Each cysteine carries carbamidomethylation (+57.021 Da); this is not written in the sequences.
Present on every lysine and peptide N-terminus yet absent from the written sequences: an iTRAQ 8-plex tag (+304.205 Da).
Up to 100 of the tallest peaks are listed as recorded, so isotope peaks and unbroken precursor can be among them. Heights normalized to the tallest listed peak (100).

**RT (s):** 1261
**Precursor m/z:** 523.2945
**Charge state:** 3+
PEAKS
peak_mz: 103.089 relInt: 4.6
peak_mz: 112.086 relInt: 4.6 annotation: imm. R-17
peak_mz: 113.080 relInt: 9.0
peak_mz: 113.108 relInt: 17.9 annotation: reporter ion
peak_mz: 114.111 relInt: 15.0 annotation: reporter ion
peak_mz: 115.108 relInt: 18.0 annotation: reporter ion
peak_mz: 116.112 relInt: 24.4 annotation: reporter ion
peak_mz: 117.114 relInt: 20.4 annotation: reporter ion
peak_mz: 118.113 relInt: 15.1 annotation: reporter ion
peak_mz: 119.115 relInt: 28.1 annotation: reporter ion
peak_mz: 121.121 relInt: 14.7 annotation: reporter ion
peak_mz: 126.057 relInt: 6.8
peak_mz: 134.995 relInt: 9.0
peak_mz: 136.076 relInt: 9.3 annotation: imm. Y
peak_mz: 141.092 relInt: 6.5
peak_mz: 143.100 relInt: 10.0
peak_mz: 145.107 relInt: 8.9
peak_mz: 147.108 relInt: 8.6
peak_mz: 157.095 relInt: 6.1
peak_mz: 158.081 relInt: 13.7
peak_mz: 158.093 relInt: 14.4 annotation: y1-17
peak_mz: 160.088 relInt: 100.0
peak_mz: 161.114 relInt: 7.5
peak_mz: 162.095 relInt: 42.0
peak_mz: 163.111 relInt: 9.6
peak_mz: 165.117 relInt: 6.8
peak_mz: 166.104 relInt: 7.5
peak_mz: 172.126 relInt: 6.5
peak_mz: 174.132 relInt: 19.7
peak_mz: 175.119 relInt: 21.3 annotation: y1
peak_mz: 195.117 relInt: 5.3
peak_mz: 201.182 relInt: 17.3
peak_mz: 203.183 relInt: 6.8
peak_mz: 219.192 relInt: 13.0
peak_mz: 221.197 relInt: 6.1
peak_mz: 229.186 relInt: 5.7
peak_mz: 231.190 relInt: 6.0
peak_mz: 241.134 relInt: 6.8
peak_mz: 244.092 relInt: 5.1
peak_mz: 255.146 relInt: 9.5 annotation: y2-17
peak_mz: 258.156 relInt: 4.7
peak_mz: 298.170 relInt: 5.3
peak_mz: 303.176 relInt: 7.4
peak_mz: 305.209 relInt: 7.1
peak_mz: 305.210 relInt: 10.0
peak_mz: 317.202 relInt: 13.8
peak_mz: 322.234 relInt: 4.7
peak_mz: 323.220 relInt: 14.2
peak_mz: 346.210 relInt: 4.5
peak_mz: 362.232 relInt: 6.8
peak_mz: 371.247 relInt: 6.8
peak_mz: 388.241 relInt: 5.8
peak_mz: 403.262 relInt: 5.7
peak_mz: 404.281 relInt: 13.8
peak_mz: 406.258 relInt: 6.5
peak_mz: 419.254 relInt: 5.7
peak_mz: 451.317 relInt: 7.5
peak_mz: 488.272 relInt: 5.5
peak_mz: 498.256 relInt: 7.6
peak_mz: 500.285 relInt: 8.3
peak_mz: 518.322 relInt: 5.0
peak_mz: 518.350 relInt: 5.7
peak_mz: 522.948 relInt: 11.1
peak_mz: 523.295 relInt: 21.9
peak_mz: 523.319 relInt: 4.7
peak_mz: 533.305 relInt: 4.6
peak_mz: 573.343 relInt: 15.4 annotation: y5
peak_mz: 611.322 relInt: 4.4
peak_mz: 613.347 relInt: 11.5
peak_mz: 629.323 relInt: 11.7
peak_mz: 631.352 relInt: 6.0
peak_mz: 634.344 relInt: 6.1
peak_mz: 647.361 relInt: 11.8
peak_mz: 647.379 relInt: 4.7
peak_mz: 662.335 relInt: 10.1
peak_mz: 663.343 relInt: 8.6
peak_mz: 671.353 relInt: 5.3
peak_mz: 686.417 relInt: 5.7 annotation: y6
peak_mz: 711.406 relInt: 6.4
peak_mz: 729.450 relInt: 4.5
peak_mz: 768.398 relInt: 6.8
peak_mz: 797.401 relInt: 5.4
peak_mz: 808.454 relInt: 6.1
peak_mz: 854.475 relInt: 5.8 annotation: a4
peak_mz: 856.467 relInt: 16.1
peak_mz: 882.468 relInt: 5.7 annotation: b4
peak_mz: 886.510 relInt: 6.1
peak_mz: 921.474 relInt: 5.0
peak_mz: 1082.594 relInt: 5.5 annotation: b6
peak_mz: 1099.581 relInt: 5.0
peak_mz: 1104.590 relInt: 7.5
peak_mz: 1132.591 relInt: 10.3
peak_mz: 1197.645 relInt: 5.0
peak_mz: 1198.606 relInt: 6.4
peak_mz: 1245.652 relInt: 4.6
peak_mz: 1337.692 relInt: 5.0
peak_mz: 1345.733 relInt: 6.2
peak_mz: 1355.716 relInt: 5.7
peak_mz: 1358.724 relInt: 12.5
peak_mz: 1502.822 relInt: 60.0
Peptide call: REEYISTLPR
ID confidence: 0.90
Modifications: only the fixed ones; Chemical formula: C62[13C]7H114N19[15N]O21; Precursor error: -3.6 ppm; Protein: Rho GTPase-activating protein 5 (Arhgap5, P97393); Position in protein: 335-344; Order not fixed by the main ion series: R1-Y4, T7-P9

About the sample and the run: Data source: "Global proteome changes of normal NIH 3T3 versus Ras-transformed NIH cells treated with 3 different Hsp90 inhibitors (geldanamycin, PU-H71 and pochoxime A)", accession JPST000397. Origin (species): Mus musculus. Recorded for this sample: material: cultured fibroblast cells; time: 24 h treatment; medium: DMEM with 10% fetal bovine serum; mixed in run: normal NIH-3T3 and Ras-transformed NIH-3T3 cells treated with vehicle (DMSO), geldanamycin, PU-H71 or pochoxime A. Digestion enzyme: trypsin. The mass spectrometer used for acquisition was TripleTOF 5600.